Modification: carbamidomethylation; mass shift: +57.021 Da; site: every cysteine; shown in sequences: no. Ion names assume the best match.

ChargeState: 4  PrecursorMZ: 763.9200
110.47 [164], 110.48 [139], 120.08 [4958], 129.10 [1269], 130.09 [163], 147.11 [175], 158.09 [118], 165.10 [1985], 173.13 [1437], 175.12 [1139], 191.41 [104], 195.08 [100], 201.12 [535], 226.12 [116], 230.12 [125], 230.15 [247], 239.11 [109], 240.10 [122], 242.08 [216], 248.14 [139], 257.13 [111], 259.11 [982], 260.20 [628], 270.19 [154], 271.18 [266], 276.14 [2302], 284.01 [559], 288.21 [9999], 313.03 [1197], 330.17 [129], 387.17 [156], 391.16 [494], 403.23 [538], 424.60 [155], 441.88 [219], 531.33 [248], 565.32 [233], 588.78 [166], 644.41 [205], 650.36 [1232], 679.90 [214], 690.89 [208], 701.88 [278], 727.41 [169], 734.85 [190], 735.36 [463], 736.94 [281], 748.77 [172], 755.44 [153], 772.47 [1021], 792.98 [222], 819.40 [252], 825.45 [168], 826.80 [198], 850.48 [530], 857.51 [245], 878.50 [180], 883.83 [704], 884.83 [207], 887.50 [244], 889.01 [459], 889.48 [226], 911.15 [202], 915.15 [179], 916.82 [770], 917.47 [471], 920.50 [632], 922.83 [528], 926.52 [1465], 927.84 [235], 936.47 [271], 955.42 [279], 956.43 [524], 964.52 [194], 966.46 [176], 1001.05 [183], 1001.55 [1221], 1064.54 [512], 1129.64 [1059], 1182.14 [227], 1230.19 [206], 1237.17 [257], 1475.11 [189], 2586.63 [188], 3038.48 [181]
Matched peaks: {"175.12": "y_1", "288.21": "y_2", "403.23": "y_3", "531.33": "y_4", "644.41": "y_5", "772.47": "y_6", "887.50": "y_7", "1001.55": "y_8", "1129.64": "y_9", "565.32": "y_9(2+)", "679.90": "y_11(2+)", "792.98": "y_13(2+)", "857.51": "y_14(2+)", "883.83": "y_22(3+)", "926.52": "y_23(3+)", "276.14": "b_2", "966.46": "b_8", "734.85": "b_12(2+)", "158.09": "y_1-NH3", "270.19": "y_2-H2O", "271.18": "y_2-NH3", "755.44": "y_6-NH3", "1230.19": "y_20-H2O(2+)", "259.11": "b_2-NH3", "387.17": "b_3-NH3", "248.14": "a_2", "230.12": "internal QT", "230.15": "internal TK", "257.13": "internal QQ", "120.08": "imm. F"}
Candidate peptides:
- FQQTAAYRNMKEILTKKNDQIKDLR 0.99
Formula: C133H222N40O40S
Theoretical neutral mass: 3051.6288 Da
Precursor error: +7.2 ppm
Observed mass: 3051.651 Da

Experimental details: The sample analysed here came from Homo sapiens. Protease for the digest: trypsin. How were the ions fragmented? By HCD.